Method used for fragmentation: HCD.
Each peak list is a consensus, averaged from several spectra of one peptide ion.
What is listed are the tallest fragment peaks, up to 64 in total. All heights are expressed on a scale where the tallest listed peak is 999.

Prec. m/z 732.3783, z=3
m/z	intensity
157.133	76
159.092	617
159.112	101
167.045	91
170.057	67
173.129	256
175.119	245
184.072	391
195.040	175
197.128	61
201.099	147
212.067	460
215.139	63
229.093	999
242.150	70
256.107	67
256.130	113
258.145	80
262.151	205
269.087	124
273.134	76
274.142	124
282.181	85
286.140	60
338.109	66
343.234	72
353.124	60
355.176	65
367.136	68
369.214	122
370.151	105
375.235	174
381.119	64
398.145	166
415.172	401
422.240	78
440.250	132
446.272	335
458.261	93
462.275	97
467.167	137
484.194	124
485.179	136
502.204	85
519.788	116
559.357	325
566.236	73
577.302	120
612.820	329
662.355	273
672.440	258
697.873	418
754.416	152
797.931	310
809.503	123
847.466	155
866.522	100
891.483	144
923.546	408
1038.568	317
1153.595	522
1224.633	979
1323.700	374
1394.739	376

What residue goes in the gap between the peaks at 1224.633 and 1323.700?
The two peaks differ by 99.067; this matches valine (V), residue mass 99.068.

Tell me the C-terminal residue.
Arginine, symbol R.

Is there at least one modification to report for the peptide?
No, there is none to report.

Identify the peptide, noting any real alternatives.
NNWSVSIAVADDGGHLLALSR (very high)

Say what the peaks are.
175.119  y1
262.151  y2
375.235  y3
446.272  y4
559.357  y5
672.440  y6
809.503  y7
866.522  y8
923.546  y9
462.275  y9²⁺
1038.568  y10
519.788  y10²⁺
1153.595  y11
577.302  y11²⁺
1224.633  y12
612.820  y12²⁺
1323.700  y13
662.355  y13²⁺
1394.739  y14
697.873  y14²⁺
754.416  y15²⁺
797.931  y16²⁺
847.466  y17²⁺
229.093  b2
415.172  b3
502.204  b4
212.067  b2-NH3
398.145  b3-NH3
484.194  b4-H2O
485.179  b4-NH3
201.099  a2
242.150  int. AVA
256.130  int. SVS-H2O
274.142  int. SVS
286.140  int. VAD
367.136  int. DGGH
159.092  immonium W

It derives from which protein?
Protein GlcG (glcG, P0AEQ1), residues 26 to 46.